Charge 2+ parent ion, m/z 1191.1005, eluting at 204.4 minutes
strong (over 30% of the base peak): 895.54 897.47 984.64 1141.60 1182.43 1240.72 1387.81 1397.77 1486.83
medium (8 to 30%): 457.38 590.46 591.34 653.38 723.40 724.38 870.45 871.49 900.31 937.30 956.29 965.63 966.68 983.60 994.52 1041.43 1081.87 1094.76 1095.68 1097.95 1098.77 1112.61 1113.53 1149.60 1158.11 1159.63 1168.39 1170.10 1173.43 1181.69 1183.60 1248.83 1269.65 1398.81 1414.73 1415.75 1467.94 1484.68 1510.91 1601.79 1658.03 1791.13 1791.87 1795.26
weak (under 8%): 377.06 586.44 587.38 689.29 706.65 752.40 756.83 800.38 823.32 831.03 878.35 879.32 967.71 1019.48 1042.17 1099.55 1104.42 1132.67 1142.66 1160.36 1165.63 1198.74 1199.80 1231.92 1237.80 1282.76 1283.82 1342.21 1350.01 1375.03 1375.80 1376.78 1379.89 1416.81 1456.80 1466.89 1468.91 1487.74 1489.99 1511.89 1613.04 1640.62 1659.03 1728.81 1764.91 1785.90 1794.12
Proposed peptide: (tmt)-INC(cam)YDVFGAQSPFGGYK(tmt)
Confidence: 0.99
Modified residues: a TMT 6/10/11-plex tag on the N-terminus, carbamidomethylation on C3 and a TMT 6/10/11-plex tag on K17
Chemical formula: C104[13C]8H163N23[15N]2O30S
Theoretical neutral mass: 2380.1927 Da
Mass error: -2.6 ppm
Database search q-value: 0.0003
Source protein: Aldehyde dehydrogenase, mitochondrial (Aldh2, P11884)
Termini: one end was not made by the enzyme
Annotated peaks: 457.38 (b2), 653.38 (y4), 752.40 (a4), 800.38 (y5), 878.35 (b5-NH3), 895.54 (b5), 897.47 (y6), 984.64 (y7), 994.52 (b6), 1095.68 (y8-NH3), 1112.61 (y8), 1141.60 (b7), 1142.66 (b7 isotope), 1165.63 (y9-H2O), 1182.43 (p-H2O++), 1198.74 (b8), 1199.80 (b8 isotope), 1240.72 (y10), 1269.65 (b9), 1379.89 (b10-H2O), 1387.81 (y11), 1397.77 (b10), 1398.81 (b10 isotope), 1456.80 (a11), 1466.89 (b11-H2O), 1484.68 (b11), 1486.83 (y12), 1487.74 (y12 isotope), 1601.79 (y13), 1728.81 (b13), 1764.91 (y14), 1785.90 (b14)

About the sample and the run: Sample organism: Rattus norvegicus. Recorded for this sample: strain: Han Wistar (RjHan:WI); time: 12 weeks on diet; diet: CDAA and CSAA animals mixed in one TMT plex. The enzyme used for digestion was trypsin. Measured on Orbitrap Fusion Lumos (CID). Fragment masses are of low resolution, good to about 0.5 m/z.